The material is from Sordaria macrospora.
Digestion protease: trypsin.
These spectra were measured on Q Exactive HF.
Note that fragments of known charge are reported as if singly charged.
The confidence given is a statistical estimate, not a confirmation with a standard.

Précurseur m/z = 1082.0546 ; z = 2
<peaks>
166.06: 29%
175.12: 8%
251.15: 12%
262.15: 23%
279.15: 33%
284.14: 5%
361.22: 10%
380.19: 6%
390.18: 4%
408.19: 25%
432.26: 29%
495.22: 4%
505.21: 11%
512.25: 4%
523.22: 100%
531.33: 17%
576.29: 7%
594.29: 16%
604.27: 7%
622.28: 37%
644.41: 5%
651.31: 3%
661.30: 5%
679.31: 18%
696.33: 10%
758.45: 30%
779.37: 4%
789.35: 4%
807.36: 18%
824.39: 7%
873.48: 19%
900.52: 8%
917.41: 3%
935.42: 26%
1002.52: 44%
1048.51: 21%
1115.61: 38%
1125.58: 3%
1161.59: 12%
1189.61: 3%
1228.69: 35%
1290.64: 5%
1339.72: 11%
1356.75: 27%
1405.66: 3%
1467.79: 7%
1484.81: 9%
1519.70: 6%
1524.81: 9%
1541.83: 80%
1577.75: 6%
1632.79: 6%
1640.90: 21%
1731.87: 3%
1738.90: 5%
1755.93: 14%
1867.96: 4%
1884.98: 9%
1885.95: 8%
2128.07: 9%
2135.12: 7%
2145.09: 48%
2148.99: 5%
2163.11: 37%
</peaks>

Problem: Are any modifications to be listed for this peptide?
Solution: Yes, it carries formylation on the N-terminus.

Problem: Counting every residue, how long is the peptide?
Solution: 19 residues.

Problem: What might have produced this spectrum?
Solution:
1) [+27.9949]-HLEDVGQQLIEDNIVAVSR	fairly confident

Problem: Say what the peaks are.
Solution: b4 at 523.22, y14 at 1541.83, y9 at 1002.52, y10 at 1115.61, precursor at 2163.11, b5 at 622.28, y11 at 1228.69, b2 at 279.15, y7 at 758.45, b1 at 166.06, y4 at 432.26, y12 at 1356.75, b8 at 935.42, b3 at 408.19, y2 at 262.15, b9 at 1048.51, y15 at 1640.90, y8 at 873.48, b7 at 807.36, b6 at 679.31, y5 at 531.33, a5 at 594.29, y16 at 1755.93, b10 at 1161.59, a2 at 251.15, b4-H2O at 505.21, y12-NH3 at 1339.72, y3 at 361.22, y17 at 1884.98, y13 at 1484.81, y14-NH3 at 1524.81, y1 at 175.12, y13-NH3 at 1467.79, b5-H2O at 604.27, a3 at 380.19, b14 at 1632.79, b13 at 1519.70, b11 at 1290.64, b6-H2O at 661.30, y16-NH3 at 1738.90, y6 at 644.41, a7 at 779.37, b3-H2O at 390.18, b7-H2O at 789.35, y17-NH3 at 1867.96, a4 at 495.22, b15 at 1731.87, b12 at 1405.66, a6 at 651.31, b8-H2O at 917.41

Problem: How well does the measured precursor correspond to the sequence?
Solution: The calculated m/z is 1082.0557, so the error is -1.0 ppm.

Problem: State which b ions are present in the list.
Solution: b1, b2, b3, b4, b5, b6, b7, b8, b9, b10, b11, b12, b13, b14 and b15.

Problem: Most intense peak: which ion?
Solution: m/z 523.22 is identified as b4, representing the first 4 residues (HLED), charge 1+.